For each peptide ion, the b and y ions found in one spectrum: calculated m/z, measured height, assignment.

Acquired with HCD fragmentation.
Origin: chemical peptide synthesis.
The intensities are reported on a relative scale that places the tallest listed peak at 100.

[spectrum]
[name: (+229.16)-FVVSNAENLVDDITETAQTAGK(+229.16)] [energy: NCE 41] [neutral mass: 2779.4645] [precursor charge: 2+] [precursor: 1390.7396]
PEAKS
377.24 100 (b1)
476.31 91 (b2)
575.38 54 (b3)
433.30 39 (y2)
504.33 29 (y3)
376.28 28 (y1)
776.45 28 (b5)
605.38 27 (y4)
662.41 24 (b4)
847.49 21 (b6)
1090.57 19 (b8)
976.53 16 (b7)
733.44 13 (y5)
804.48 13 (y6)
905.53 12 (y7)
1135.62 6 (y9)
1203.66 6 (b9)
1034.57 5 (y8)
1248.70 3 (y10)
1478.75 3 (y12)

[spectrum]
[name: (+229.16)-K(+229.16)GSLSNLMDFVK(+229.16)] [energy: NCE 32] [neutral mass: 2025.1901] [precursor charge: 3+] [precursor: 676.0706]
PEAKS
702.90 100 (b9²⁺)
579.87 97 (b7²⁺)
523.32 74 (b6²⁺)
737.44 54 (y4)
376.28 51 (y1)
645.39 47 (b8²⁺)
868.48 43 (y5)
622.41 42 (y3)
475.34 30 (y2)
776.43 28 (b10²⁺)
825.97 18 (b11²⁺)
466.30 15 (b5²⁺)
422.79 12 (b4²⁺)
981.56 10 (y6)
366.24 6 (b3²⁺)
1045.64 6 (b6)
1182.64 6 (y8)
1404.79 5 (b9)
1095.61 4 (y7)
294.22 3 (b1²⁺)
844.57 3 (b4)
931.60 3 (b5)
1158.72 3 (b7)
587.43 2 (b1)

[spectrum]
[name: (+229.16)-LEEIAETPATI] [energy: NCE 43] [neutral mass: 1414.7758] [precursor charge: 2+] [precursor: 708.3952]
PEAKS
601.34 100 (b3)
714.42 68 (b4)
785.46 61 (b5)
914.50 47 (b6)
233.15 31 (y2)
472.30 30 (b2)
343.25 18 (b1)
1015.55 11 (b7)
132.10 9 (y1)
401.24 7 (y4)
304.19 2 (y3)

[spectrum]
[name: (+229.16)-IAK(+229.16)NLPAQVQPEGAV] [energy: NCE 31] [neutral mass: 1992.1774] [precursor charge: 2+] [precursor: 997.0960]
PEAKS
761.48 100 (b10²⁺)
472.24 74 (y5)
697.45 48 (b9²⁺)
647.92 43 (b8²⁺)
998.68 21 (b5)
1521.95 17 (b10)
874.53 12 (b12²⁺)
1393.89 10 (b9)
885.59 9 (b4)
938.56 9 (b14²⁺)
1294.82 9 (b8)
583.89 8 (b7²⁺)
903.04 8 (b13²⁺)
343.25 6 (b1)
600.30 6 (y6)
771.55 4 (b3)
1166.77 4 (b7)
375.19 3 (y4)
414.29 3 (b2)
995.52 3 (y10)
246.14 2 (y3)

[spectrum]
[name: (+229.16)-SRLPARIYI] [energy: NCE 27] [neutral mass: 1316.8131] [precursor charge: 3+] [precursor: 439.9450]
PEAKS
237.16 100 (b2²⁺)
732.44 71 (y6)
132.10 43 (y1)
293.70 29 (b3²⁺)
295.17 29 (y2)
366.72 29 (y6²⁺)
845.52 29 (y7)

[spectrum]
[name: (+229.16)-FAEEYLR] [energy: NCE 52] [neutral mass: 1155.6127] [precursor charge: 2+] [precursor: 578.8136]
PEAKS
175.12 100 (y1)
577.32 53 (b3)
377.24 45 (b1)
448.28 40 (b2)
706.36 20 (b4)
451.27 11 (y3)
288.20 8 (y2)
580.31 5 (y4)
780.39 2 (y6)

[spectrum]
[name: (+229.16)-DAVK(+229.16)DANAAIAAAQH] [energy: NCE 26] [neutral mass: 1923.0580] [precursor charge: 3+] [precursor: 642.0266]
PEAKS
156.08 100 (y1)
785.45 81 (b12²⁺)
885.00 71 (b14²⁺)
657.87 65 (b9²⁺)
820.97 64 (b13²⁺)
714.42 58 (b10²⁺)
749.94 57 (b11²⁺)
494.30 31 (b5²⁺)
622.36 15 (b8²⁺)
355.17 14 (y3)
284.14 9 (y2)
586.84 8 (b7²⁺)
497.25 7 (y5)
426.21 6 (y4)
436.78 5 (b4²⁺)
610.33 5 (y6)
790.44 3 (y14²⁺)

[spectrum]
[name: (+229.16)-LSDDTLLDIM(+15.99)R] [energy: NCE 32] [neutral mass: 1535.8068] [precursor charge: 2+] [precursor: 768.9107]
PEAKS
1102.58 100 (b8)
660.34 49 (b4)
435.24 46 (y3)
545.31 38 (b3)
761.39 34 (b5)
343.25 28 (b1)
175.12 27 (y1)
874.47 24 (b6)
877.48 17 (y7)
987.56 16 (b7)
1215.67 12 (b9)
992.51 10 (y8)
1194.57 8 (y10)
430.29 7 (b2)
1362.70 4 (b10)
550.27 3 (y4)
1107.54 2 (y9)
322.15 1 (y2)
663.35 1 (y5)
776.43 1 (y6)

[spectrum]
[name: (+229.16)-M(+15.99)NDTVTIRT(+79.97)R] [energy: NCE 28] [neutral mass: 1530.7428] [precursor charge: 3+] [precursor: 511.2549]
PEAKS
606.28 100 (b3)
726.37 42 (y5)
707.32 40 (b4)
463.74 38 (y7²⁺)
175.12 31 (y1)
363.69 17 (y5²⁺)
512.23 15 (y3)
313.16 12 (y4²⁺)
588.82 12 (b8²⁺)
806.39 12 (b5)
625.32 10 (y4)
679.32 8 (b9²⁺)
413.22 6 (y6²⁺)
491.25 6 (b2)
825.43 6 (y6)
907.44 6 (b6)
377.21 4 (b1)
256.62 2 (y3²⁺)

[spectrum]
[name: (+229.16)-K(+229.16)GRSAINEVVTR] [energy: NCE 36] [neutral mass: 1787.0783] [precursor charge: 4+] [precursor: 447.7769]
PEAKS
375.24 100 (y3)
438.93 98 (b8³⁺)
657.90 89 (b8²⁺)
175.12 52 (y1)
474.30 48 (y4)
276.17 39 (y2)
395.92 37 (b7³⁺)
593.38 33 (b7²⁺)
471.96 31 (b9³⁺)
717.39 26 (y6)
603.35 24 (y5)
707.43 20 (b9²⁺)
320.21 15 (b5³⁺)
538.66 15 (b11³⁺)
536.36 13 (b6²⁺)
296.53 11 (b4³⁺)
267.52 7 (b3³⁺)
601.34 7 (y11²⁺)
357.91 6 (b6³⁺)
479.81 6 (b5²⁺)
504.98 4 (b10³⁺)
988.54 4 (y9)

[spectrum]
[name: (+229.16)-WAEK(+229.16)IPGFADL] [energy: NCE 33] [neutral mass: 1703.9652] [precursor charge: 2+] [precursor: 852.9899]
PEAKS
787.44 100 (b10²⁺)
543.84 66 (b5²⁺)
619.31 42 (y6)
694.41 37 (b8²⁺)
729.93 35 (b9²⁺)
487.29 28 (b2)
1086.67 25 (b5)
620.88 17 (b7²⁺)
416.25 15 (b1)
973.59 15 (b4)
616.33 10 (b3)
1289.73 7 (y10)
592.37 6 (b6²⁺)
732.39 4 (y7)
1089.65 4 (y8)
1218.69 3 (y9)
247.13 2 (y2)
465.23 1 (y4)